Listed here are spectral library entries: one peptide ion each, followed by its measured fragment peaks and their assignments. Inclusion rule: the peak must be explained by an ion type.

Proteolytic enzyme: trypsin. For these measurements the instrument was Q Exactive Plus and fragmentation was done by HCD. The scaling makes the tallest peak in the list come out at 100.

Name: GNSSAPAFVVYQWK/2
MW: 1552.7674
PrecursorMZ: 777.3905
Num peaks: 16
120.0809 100 immonium F
129.1022 71 y1-H2O
130.0861 27 y1-NH3
136.0759 56 immonium Y
147.1128 34 y1
155.0446 15 b2-NH3
159.0915 37 immonium W
172.0721 24 b2
259.1042 11 b3
316.1658 32 y2-NH3
333.1921 25 y2
415.2341 15 int. PAFV
514.3047 10 int. PAFVV
624.3124 20 y4
723.3887 15 y5
1137.6093 11 y9
Posterior probability: 0.99

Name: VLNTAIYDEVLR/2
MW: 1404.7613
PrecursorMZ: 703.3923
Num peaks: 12
136.0759 100 immonium Y
158.0931 20 y1-NH3
175.1188 99 y1
185.1649 93 a2
213.1597 32 b2
269.1255 12 int. NTA-H2O
287.1352 14 int. NTA
387.2724 11 y3
516.3161 22 y4
794.4066 19 y6
907.4882 26 y7
978.5242 12 y8
Posterior probability: 0.90